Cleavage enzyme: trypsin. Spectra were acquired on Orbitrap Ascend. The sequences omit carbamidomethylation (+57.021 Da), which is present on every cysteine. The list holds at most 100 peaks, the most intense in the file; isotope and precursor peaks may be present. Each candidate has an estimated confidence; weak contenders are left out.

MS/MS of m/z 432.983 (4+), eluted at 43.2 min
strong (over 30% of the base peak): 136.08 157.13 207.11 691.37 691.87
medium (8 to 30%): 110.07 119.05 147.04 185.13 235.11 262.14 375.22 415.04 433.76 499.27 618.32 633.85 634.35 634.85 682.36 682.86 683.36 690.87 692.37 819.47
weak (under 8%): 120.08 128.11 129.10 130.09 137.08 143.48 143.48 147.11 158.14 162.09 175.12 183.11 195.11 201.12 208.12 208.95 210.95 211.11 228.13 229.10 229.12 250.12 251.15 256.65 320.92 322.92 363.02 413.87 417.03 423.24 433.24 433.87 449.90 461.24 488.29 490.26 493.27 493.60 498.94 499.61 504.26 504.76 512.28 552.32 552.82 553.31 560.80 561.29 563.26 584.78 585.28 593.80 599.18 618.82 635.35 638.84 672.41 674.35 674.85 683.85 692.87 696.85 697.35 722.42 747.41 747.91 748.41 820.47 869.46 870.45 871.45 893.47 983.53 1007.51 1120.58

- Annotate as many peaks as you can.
  y1 +K 147.11, y2 +D 262.14, y3 +I 375.22, y4 +H 512.28, y4²⁺ 256.65, y6 +PL 722.42, y7 +P 819.47, y8²⁺ +R 488.29, y9²⁺ +Q 552.32, y10²⁺ +Y 633.85, y11²⁺ +N[+0.9840] 691.37, y11³⁺ 461.24, y12²⁺ +L 747.91, y12³⁺ 498.94, b2 +YA 235.11, b8²⁺ 504.26, y1-H2O 129.10, y1-NH3 130.09, y11-H2O²⁺ 682.36, y11-NH3²⁺ 682.86, a2 207.11, internal AL-CO 157.13, internal AL 185.13, internal PP 195.11, internal LN[+0.9840]-CO 201.12, internal LN[+0.9840] 229.12, internal LH 251.15, internal N[+0.9840]YQR 563.26, imm. H 110.07, imm. Y 136.08, imm. Y 13C 137.08, internal AL-CO 13C 158.14, a2 13C 208.12, y12³⁺ 13C 499.27, y12³⁺ 13C2 499.61, b8²⁺ 13C 504.76, y9²⁺ 13C 552.82, y11-NH3²⁺ 13C 683.36, y11-NH3²⁺ 13C2 683.85, y11²⁺ 13C 691.87, y11²⁺ 13C2 692.37, y11²⁺ 13C3 692.87, y12²⁺ 13C 748.41, y7 13C 820.47

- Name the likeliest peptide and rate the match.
  YALN[+0.9840]YQRPPLHIDK (probable)

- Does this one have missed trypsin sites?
  No missed cleavages.

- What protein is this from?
  Mitotic chromosome and X-chromosome-associated protein mix-1 (mix-1, Q09591), residues 507 to 520.

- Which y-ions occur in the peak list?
  y1, y2, y3, y4, y6, y7, y8, y9, y10, y11 and y12.

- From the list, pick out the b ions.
  b2 and b8.